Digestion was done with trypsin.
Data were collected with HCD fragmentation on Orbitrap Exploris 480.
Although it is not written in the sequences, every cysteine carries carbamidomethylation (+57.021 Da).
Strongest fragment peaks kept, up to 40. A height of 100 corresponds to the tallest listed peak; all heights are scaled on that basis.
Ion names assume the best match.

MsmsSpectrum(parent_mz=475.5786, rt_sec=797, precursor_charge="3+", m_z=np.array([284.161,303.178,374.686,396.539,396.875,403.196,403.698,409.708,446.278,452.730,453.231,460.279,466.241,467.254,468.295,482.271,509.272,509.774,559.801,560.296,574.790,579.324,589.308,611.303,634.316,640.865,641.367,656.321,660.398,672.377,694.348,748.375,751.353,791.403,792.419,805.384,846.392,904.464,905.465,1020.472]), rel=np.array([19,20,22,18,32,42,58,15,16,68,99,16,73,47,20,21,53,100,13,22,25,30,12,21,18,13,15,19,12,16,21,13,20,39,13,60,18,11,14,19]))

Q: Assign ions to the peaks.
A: 303.178 = y2+ +QR, 466.241 = y3+ +Y, 579.324 = y4+ +I, 694.348 = y5+ +D, 791.403 = y6+ +P, 1020.472 = y8+ +ND, 574.790 = y9++ +K, 656.321 = y10++ +Y, 634.316 = b5+, 846.392 = b7+ +PD

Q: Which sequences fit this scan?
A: LYKNDPDIYQR
Probability: 99%
Next best: -

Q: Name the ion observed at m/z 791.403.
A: That peak, m/z 791.403, is y6+: the last 6 residues (PDIYQR), charge 1+.

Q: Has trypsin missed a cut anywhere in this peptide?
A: 1 missed, following K3.

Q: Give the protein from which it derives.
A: Uncharacterized protein (BHS09_12800, A0AAE6G7K3), residues 269 to 279 (shared; other genes: 1).